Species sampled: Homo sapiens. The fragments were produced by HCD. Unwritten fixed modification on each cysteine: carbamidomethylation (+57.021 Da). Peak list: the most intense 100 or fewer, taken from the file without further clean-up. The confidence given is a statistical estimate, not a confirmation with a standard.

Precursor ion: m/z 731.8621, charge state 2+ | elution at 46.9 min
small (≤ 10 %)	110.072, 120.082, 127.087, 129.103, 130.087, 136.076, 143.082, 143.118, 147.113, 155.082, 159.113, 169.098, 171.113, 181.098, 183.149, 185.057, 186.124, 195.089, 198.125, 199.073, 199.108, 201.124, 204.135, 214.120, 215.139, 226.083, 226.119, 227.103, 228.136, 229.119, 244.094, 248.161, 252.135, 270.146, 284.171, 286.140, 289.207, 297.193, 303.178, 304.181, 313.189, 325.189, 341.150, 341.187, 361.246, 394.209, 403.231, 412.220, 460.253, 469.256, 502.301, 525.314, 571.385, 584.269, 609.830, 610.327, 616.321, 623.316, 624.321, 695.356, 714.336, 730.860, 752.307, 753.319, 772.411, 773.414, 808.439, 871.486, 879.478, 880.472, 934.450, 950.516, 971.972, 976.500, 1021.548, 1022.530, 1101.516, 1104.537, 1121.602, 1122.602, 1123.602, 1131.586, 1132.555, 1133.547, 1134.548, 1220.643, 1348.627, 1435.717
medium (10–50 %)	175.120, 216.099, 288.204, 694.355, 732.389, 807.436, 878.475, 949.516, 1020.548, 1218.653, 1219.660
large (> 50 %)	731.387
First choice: NEPTAAAIAYGLDR at M+1
Match confidence: fairly confident
Modifications: none | Chemical formula: C63H100N18O22 | Calculated monoisotopic mass: 1460.7260 Da | Backbone bonds with an ion: 11 of 13 | Measured neutral mass: 1461.710 Da (M+1 peak) | Order not fixed by the main ion series: N1-E2, L12-D13
Peak annotations: y1 at 175.120, y3 at 403.231, y4 at 460.253, y5 at 623.316, y6 at 694.355, y7 at 807.436, y8 at 878.475, y9 at 949.516, y10 at 1020.548, y11 at 1121.602, y12 at 1218.653, y12 2+ at 609.830, b2 at 244.094, b3 at 341.150, b6 at 584.269, b2-H2O at 226.083, a2 at 216.099, int(AA) at 143.082, int(GL-CO) at 143.118, int(GL) at 171.113, int(PT-H2O) at 181.098, int(PT) at 199.108, int(LD-CO) at 201.124, int(AAA) at 214.120, int(EP) at 227.103, int(LD) at 229.119, int(PTA-H2O) at 252.135, int(PTA) at 270.146, int(GLD) at 286.140, int(PTAAA) at 412.220, imm Y at 136.076, y12 2+ iso1 at 610.327, y5 iso1 at 624.321, y6 iso1 at 695.356, y7 iso1 at 808.439, y8 iso1 at 879.478, y9 iso1 at 950.516, y10 iso1 at 1021.548, y11 iso1 at 1122.602, y11 iso2 at 1123.602, y12 iso1 at 1219.660